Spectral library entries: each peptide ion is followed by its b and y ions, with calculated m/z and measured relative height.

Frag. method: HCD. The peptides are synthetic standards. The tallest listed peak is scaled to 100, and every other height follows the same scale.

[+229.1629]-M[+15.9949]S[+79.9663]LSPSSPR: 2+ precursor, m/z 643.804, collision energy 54
'175.119','100' <y(1)>
'272.172','95' <y(2)>
'359.204','30' <y(3)>
'377.206','6' <b(1)>
'446.236','21' <y(4)>
'543.289','61' <y(5)>
'630.321','19' <y(6)>
'743.405','25' <y(7)>

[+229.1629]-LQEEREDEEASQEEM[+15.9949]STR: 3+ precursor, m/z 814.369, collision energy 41
'175.119','68' <y(1)>
'276.167','33' <y(2)>
'343.254','43' <b(1)>
'363.199','29' <y(3)>
'443.253','15' <b(5)²⁺>
'471.313','45' <b(2)>
'507.775','10' <b(6)²⁺>
'510.234','3' <y(4)>
'565.288','100' <b(7)²⁺>
'600.355','51' <b(3)>
'629.809','25' <b(8)²⁺>
'639.277','3' <y(5)>
'694.331','48' <b(9)²⁺>
'714.283','1' <y(12)²⁺>
'729.398','33' <b(4)>
'729.849','28' <b(10)²⁺>
'768.319','3' <y(6)>
'773.365','32' <b(11)²⁺>
'837.394','37' <b(12)²⁺>
'901.916','47' <b(13)²⁺>
'921.376','2' <y(15)²⁺>
'966.437','25' <b(14)²⁺>
'983.410','2' <y(8)>
'1014.542','2' <b(6)>
'1054.447','3' <y(9)>
'1083.471','2' <b(16)²⁺>
'1129.569','6' <b(7)>
'1387.654','5' <b(9)>
'1458.691','3' <b(10)>

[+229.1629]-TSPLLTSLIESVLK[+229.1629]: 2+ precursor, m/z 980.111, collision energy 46
'331.218','73' <b(1)>
'376.276','100' <y(1)>
'418.250','76' <b(2)>
'489.360','45' <y(2)>
'515.303','8' <b(3)>
'588.428','9' <y(3)>
'628.387','66' <b(4)>
'675.460','16' <y(4)>
'741.471','41' <b(5)>
'804.503','16' <y(5)>
'842.518','18' <b(6)>
'917.587','5' <y(6)>
'929.551','20' <b(7)>
'1042.635','10' <b(8)>

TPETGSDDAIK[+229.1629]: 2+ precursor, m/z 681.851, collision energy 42
'199.108','65' <b(2)>
'328.150','27' <b(3)>
'376.276','100' <y(1)>
'489.360','39' <y(2)>
'560.397','55' <y(3)>
'675.424','30' <y(4)>
'790.451','13' <y(5)>
'877.483','11' <y(6)>
'934.504','23' <y(7)>
'1035.552','20' <y(8)>
'1164.595','7' <y(9)>

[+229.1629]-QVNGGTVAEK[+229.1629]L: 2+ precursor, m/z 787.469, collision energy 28
'358.229','86' <b(1)>
'457.297','56' <b(2)>
'489.360','51' <y(2)>
'571.340','29' <b(3)>
'618.402','17' <y(3)>
'628.362','10' <b(4)>
'685.383','7' <b(5)>
'689.440','30' <y(4)>
'721.922','100' <b(10)²⁺>
'885.499','21' <b(7)>
'889.556','9' <y(6)>
'946.577','13' <y(7)>
'956.536','12' <b(8)>
'1003.599','27' <y(8)>
'1085.579','27' <b(9)>
'1117.641','44' <y(9)>
'1216.710','40' <y(10)>

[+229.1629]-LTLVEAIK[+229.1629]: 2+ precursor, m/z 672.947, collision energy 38
'343.254','92' <b(1)>
'376.276','100' <y(1)>
'444.302','71' <b(2)>
'489.360','39' <y(2)>
'557.386','72' <b(3)>
'560.397','68' <y(3)>
'656.454','61' <b(4)>
'689.440','74' <y(4)>
'785.497','61' <b(5)>
'788.508','50' <y(5)>
'856.534','52' <b(6)>
'901.592','30' <y(6)>
'969.618','27' <b(7)>
'1002.640','55' <y(7)>

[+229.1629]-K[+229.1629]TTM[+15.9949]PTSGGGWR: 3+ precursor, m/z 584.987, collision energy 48
'175.119','100' <y(1)>
'238.124','2' <y(4)²⁺>
'294.218','25' <b(1)²⁺>
'344.742','39' <b(2)²⁺>
'361.198','8' <y(2)>
'395.265','82' <b(3)²⁺>
'418.220','8' <y(3)>
'468.783','7' <b(4)²⁺>
'475.241','10' <y(4)>
'532.263','28' <y(5)>
'587.428','15' <b(1)>
'619.295','44' <y(6)>
'688.476','8' <b(2)>
'720.342','21' <y(7)>
'789.523','7' <b(3)>
'817.395','47' <y(8)>

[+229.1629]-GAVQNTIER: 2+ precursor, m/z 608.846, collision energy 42
'175.119','100' <y(1)>
'287.192','15' <b(1)>
'304.162','10' <y(2)>
'358.229','41' <b(2)>
'417.246','7' <y(3)>
'457.297','56' <b(3)>
'518.293','6' <y(4)>
'585.356','49' <b(4)>
'632.336','7' <y(5)>
'699.399','36' <b(5)>
'760.395','10' <y(6)>
'800.446','32' <b(6)>
'859.463','9' <y(7)>
'913.530','6' <b(7)>
'930.500','7' <y(8)>